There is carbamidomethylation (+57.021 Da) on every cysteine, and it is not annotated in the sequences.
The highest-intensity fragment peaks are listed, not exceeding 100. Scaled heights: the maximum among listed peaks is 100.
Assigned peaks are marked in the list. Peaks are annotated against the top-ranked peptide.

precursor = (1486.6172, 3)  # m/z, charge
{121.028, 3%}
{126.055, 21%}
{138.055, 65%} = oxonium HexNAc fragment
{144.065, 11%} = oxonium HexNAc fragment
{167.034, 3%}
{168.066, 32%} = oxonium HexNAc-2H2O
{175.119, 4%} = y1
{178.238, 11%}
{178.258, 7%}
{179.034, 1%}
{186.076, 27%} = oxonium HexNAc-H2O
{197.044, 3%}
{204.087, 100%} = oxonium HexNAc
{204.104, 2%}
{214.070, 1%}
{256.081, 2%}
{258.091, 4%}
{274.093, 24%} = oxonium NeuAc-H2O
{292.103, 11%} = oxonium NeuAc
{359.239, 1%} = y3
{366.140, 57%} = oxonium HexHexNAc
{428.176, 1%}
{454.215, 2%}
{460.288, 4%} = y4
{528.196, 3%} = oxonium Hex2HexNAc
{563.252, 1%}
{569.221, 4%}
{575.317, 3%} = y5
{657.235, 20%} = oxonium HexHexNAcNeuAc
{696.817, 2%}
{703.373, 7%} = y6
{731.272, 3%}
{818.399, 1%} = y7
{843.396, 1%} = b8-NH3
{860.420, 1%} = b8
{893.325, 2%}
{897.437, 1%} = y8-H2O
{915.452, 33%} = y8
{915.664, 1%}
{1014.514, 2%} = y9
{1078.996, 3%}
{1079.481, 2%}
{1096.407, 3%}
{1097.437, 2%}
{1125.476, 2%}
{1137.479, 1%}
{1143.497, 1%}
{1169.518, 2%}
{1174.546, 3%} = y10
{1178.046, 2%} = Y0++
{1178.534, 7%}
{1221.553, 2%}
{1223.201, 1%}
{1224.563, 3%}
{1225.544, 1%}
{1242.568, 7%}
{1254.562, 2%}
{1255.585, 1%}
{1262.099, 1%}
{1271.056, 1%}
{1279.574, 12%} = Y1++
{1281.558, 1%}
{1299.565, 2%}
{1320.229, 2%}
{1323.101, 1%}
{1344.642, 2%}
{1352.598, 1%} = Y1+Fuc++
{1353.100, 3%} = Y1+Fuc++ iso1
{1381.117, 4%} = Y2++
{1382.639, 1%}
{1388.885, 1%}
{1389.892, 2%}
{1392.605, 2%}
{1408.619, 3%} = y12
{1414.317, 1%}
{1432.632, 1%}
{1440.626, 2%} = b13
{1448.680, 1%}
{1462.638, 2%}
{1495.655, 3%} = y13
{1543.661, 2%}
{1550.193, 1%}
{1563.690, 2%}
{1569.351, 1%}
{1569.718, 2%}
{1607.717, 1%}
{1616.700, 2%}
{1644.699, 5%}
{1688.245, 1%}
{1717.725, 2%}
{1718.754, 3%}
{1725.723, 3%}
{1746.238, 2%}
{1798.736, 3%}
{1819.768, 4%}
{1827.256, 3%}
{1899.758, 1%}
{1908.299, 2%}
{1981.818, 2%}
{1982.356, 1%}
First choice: GLTFQQN(HexNAc5Hex4Fuc1NeuAc1)ASSM(ox)CVPDQDTAIR via the M+2 peak
ID confidence: 90%
Modified residues: an N-glycan of composition HexNAc5Hex4Fuc1NeuAc1 on N7 and oxidation on M11
Calculated mass: 4454.8246 Da
Backbone bonds with an ion: 11 of 20
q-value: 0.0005
Neutral mass: 4456.830 Da (M+2 peak)

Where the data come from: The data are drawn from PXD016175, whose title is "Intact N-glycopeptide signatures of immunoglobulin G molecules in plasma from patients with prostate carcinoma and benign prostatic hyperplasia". Species of origin: Homo sapiens. Experimental condition: material: blood plasma, purified IgG; clinical group: prostate carcinoma; extract: HILIC N-glycopeptide enrichment. Proteolytic enzyme: trypsin. Fragmentation: HCD; instrument: Orbitrap Fusion Lumos.